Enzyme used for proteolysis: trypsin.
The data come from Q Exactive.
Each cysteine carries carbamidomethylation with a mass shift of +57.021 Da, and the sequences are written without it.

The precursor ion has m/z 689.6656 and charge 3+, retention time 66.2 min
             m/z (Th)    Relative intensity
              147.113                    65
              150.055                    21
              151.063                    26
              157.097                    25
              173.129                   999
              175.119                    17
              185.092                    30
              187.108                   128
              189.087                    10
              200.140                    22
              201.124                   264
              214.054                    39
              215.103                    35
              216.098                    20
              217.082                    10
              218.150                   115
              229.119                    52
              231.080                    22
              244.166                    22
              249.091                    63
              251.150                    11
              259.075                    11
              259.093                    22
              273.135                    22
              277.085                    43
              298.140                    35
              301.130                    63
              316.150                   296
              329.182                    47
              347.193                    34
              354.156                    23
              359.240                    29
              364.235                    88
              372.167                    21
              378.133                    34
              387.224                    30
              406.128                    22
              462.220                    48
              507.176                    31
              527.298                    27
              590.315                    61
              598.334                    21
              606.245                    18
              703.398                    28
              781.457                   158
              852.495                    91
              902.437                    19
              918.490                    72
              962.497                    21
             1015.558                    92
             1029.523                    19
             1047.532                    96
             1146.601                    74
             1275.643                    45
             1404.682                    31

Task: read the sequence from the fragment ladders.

Precursor at m/z 689.6656 and 3+, hence neutral mass 2065.975 Da.

y series, C-terminal residue first, counted from water plus a proton (19.018):
y1 147.113: +128.095 = K
y2 218.150: +71.037 = A
y3 347.193: +129.043 = E
y4 462.220: +115.027 = D
y5 590.315: +128.095 = K
y6 703.398: +113.083 = L/I
y8 918.490: +215.092 = possibly N + T, or Q + S (order not shown)
y9 1047.532: +129.042 = E
y10 1146.601: +99.069 = V
y11 1275.643: +129.042 = E
y12 1404.682: +129.039 = E
Subtract the last y ion from the whole peptide (MH+): 662.30 = a stretch that the mass alone does not identify

With a proton (1.007) as the starting point, the b ladder from the N-terminus reads:
b2 201.124: +200.117 = possibly L/I + S, or T + V (order not shown)
b3 316.150: +115.026 = D

From b 316.150, y 1404.682 and the neutral mass: 347.16 = a stretch that the mass alone does not identify

These singly charged ions give only part of the sequence: [200.117 Da]D[347.16 Da]EEVE[215.092 Da]LKDEAK. Read L as L or I.

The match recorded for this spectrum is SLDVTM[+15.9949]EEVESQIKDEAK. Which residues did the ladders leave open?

Gap 200.117 -> SL (200.116)
Gap 347.16 -> VTM[+15.9949] (347.151)
Gap 215.092 -> SQ (215.091)
Calculated mass 2065.973 Da; observed 2065.975 Da.

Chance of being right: 0.99
Peak assignments:
| m/z | ion |
|---|---|
| 147.113 | y1 |
| 173.129 | a2 |
| 187.108 | int(DV-28) |
| 189.087 | int(ES-28) |
| 200.140 | y2-18 |
| 201.124 | b2 |
| 215.103 | int(DV) |
| 216.098 | int(SQ) |
| 217.082 | int(ES) |
| 218.150 | y2 |
| 229.119 | int(LD) |
| 231.080 | int(TM[+15.9949]-18) |
| 249.091 | int(TM[+15.9949]) |
| 259.075 | int(M[+15.9949]E-18) |
| 259.093 | int(EE) |
| 277.085 | int(M[+15.9949]E) |
| 298.140 | b3-18 |
| 316.150 | b3 |
| 329.182 | y3-18 |
| 347.193 | y3 |
| 378.133 | int(TM[+15.9949]E) |
| 406.128 | int(M[+15.9949]EE) |
| 462.220 | y4 |
| 507.176 | int(TM[+15.9949]EE) |
| 590.315 | y5 |
| 703.398 | y6 |
| 918.490 | y8 |
| 1029.523 | y9-18 |
| 1047.532 | y9 |
| 1146.601 | y10 |
| 1275.643 | y11 |
| 1404.682 | y12 |
Probably co-isolated: ILHYAPPLDLAR, charge 2, m/z 689.90; its peaks: y1 175.119, y3 359.240, b3 364.235, b4 527.298, b5 598.334, y7 781.457, y8 852.495, y9 1015.558